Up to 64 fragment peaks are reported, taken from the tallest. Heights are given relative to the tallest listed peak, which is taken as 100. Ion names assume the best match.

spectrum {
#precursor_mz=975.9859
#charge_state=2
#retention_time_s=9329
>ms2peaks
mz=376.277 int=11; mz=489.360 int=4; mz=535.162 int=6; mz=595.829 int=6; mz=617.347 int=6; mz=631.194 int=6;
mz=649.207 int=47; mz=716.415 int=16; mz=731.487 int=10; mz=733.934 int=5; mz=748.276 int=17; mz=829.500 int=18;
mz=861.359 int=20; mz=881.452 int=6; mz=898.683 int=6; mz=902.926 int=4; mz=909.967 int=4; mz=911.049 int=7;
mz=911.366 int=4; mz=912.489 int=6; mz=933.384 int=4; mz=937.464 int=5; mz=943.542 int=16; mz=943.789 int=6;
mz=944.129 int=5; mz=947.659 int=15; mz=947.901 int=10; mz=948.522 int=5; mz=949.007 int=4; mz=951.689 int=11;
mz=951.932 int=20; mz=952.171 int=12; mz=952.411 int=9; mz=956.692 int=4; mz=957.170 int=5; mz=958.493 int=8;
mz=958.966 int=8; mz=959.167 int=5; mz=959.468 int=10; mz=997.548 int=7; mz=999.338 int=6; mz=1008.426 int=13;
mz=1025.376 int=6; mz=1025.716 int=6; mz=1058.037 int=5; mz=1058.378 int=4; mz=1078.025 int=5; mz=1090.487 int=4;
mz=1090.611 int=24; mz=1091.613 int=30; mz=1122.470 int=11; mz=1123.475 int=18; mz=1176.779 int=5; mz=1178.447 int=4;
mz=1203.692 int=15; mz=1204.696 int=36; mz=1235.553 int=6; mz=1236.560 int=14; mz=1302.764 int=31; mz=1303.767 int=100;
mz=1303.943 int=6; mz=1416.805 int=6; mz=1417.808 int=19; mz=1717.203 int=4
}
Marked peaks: 535.162 y6; 649.207 y7; 748.276 y8; 861.359 y9; 1008.426 y10; 1122.470 y11; 1235.553 y12; 617.347 b4; 716.415 b5; 829.500 b6; 943.542 b7; 1090.611 b8; 1203.692 b9; 1302.764 b10; 1416.805 b11; 631.194 y7-H2O; 1091.613 b8 iso1
Interpretation: (tmt)-SATQVLNFLVNGDDGGD
Assignment confidence: very strong
Other contenders: none close
Elemental formula: C80[13C]4H132N21[15N]O31
Calculated monoisotopic mass: 1949.9533 Da
Precursor error: +2.0 ppm
Intensity explained: 38%
Bond coverage: 8 of 16
Protein match: Peroxiredoxin (PF3D7_1027300, Q8IJD0)
Termini: one end was not made by the enzyme
Residues whose order the peaks leave open: S1-Q4, G12-D17

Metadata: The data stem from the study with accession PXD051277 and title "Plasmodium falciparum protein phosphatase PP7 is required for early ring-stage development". The biological material was derived from Plasmodium falciparum 3D7. Digestion: trypsin. The peptide ions were fragmented by CID; the mass spectrometer was Orbitrap Eclipse.